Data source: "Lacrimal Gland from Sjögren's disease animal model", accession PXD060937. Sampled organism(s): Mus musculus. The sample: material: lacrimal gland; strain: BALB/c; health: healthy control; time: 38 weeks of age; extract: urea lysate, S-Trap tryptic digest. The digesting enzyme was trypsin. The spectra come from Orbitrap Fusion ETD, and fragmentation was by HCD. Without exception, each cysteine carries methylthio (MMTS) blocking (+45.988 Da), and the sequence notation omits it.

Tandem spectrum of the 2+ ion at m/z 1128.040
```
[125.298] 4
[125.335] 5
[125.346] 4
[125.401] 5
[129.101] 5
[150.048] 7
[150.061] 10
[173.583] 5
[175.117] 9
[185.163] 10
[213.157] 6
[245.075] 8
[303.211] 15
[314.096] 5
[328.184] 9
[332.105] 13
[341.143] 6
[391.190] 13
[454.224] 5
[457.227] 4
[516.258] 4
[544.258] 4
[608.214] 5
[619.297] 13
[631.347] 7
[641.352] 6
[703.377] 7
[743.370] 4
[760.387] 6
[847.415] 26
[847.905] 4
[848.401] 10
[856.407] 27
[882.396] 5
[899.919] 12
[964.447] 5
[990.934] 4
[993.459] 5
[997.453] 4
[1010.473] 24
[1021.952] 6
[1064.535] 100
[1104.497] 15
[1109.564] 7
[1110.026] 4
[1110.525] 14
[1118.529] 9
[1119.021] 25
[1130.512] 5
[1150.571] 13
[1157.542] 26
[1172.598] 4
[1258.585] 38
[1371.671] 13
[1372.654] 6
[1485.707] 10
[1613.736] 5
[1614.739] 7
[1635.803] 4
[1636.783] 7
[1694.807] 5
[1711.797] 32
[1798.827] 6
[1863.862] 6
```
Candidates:
1) IRELEGHISDLQEDLDSER picked at isotope +1 (confidence 0.50)
2) another sequence or form (confidence 0.50)
Observed mass: 2254.065 Da (M+1 peak)
Peak labels:
- y_1, 175.117
- y_3, 391.190
- y_5, 619.297
- b_5, 641.352
- y_9, 1104.497
- p-H2O(2+), 1118.529
- p-NH3(2+), 1119.021
- b_10, 1150.571
- y_14, 1613.736
- y_14+i, 1614.739
- b_14, 1635.803
- b_16, 1863.862